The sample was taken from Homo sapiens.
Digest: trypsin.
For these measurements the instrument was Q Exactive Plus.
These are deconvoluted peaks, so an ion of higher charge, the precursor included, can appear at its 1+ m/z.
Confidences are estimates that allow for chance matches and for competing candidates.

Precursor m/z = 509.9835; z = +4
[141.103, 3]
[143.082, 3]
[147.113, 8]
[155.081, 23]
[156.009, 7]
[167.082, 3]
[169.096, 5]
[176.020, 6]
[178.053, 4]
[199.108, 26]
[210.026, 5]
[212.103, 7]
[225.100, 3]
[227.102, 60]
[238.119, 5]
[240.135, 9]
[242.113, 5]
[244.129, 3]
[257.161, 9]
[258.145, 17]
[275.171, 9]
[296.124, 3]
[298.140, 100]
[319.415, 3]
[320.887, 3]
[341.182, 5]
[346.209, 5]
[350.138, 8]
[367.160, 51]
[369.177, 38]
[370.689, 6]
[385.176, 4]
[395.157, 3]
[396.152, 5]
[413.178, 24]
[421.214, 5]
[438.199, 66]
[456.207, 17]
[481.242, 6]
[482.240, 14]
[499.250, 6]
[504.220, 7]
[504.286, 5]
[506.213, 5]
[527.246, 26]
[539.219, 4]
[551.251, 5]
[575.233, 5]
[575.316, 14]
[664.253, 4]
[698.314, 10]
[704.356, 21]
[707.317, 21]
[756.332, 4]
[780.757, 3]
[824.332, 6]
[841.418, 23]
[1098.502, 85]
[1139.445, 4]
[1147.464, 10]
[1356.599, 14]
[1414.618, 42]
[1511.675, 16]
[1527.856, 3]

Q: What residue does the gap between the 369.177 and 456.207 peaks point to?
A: They sit 87.030 apart, and that matches serine (S) (residue mass 87.032).

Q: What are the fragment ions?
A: 147.113 (y1 +K) | 275.171 (y2 +Q) | 346.209 (y3 +A) | 504.286 (y5 +SA) | 575.316 (y6 +A) | 704.356 (y7 +E) | 841.418 (y8 +H) | 421.214 (y8 2+) | 1098.502 (y10 +PC[Carbamidomethyl]) | 1356.599 (y13 +SGN) | 707.317 (y14 2+ +G) | 227.102 (b2 +PE) | 298.140 (b3 +A) | 369.177 (b4 +A) | 456.207 (b5 +S) | 527.246 (b6 +A) | 257.161 (y2-H2O) | 258.145 (y2-NH3) | 244.129 (y5-NH3 2+) | 698.314 (y14-H2O 2+) | 438.199 (b5-H2O) | 199.108 (a2) | 341.182 (a4) | 499.250 (a6) | 141.103 (AP-CO internal) | 143.082 (AA internal) | 155.081 (PG internal) | 169.096 (AP internal) | 212.103 (NP internal) | 242.113 (PGS internal) | 413.178 (PGSGN internal)

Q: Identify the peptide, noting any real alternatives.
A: PEAASAPGSGNPC[Carbamidomethyl]HEASAAQK (0.99)